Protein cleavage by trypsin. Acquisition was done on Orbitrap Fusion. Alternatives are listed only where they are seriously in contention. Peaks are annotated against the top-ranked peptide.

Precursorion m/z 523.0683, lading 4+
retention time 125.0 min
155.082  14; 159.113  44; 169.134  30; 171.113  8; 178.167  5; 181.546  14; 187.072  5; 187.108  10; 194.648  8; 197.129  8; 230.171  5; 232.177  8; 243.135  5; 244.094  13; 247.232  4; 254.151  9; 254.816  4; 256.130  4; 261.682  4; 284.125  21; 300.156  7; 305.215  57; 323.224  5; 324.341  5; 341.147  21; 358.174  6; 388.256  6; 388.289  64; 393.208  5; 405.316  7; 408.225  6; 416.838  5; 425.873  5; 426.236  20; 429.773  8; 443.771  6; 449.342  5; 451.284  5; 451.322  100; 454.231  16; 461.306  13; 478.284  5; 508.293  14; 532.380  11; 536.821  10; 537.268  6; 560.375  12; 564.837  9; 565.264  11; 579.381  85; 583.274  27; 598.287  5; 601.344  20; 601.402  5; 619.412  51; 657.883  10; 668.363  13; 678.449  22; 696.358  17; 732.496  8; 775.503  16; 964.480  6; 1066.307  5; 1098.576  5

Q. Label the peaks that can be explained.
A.
  159.113 a2
  187.108 b2
  244.094 int GEG
  254.151 int PVG
  261.682 y2^2+
  284.125 int PGE
  300.156 int EGL
  305.215 tag ion
  341.147 int PGEG
  388.256 y5^2+
  451.322 y1
  454.231 int PGEGL
  536.821 b8^2+
  579.381 y3
  583.274 int PGEGLE
  601.344 b9^2+
  601.402 b3-H2O
  619.412 b3
  657.883 b10^2+
  678.449 y4
  775.503 y5

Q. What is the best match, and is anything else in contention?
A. SVK(tmtpro)PGEGLELPVGAK(tmtpro), 0.99